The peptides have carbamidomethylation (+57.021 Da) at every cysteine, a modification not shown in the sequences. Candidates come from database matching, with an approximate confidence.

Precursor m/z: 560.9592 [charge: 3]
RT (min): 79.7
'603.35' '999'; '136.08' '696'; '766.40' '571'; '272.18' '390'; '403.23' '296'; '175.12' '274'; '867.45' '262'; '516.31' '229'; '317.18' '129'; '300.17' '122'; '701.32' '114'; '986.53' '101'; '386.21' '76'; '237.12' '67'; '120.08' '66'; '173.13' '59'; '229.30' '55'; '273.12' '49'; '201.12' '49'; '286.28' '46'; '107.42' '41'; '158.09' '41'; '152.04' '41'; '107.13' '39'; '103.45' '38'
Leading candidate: WIANTDITYSILDR [very high, 99%]
Modifications: none
Calculated mass: 1679.8519 Da
Explained intensity: 87%
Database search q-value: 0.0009
Species: Drosophila melanogaster
Neutral mass: 1679.856 Da
Annotation: {"136.08": "imm(Y)", "158.09": "y1-NH3", "173.13": "internal SI-CO", "175.12": "y1", "201.12": "internal SI", "272.18": "a2", "273.12": "y2-NH3", "300.17": "b2", "386.21": "y3-NH3", "403.23": "y3", "516.31": "y4", "603.35": "y5", "701.32": "b6", "766.40": "y6", "867.45": "y7"}

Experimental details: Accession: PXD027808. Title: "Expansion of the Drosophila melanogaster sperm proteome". Sample from Drosophila melanogaster. Sperm in LDS buffer with reducing agent, 1D SDS-PAGE, in-gel trypsin digestion; nano C18 EASY-spray column, 120 min acetonitrile gradient; Q Exactive, data-dependent Top 20 MS/MS. Sample details: strain: w1118; material: sperm from seminal vesicles; time: 7 days old; medium: cornmeal medium. Enzyme used for proteolysis: trypsin. Instrument for these spectra: Q Exactive.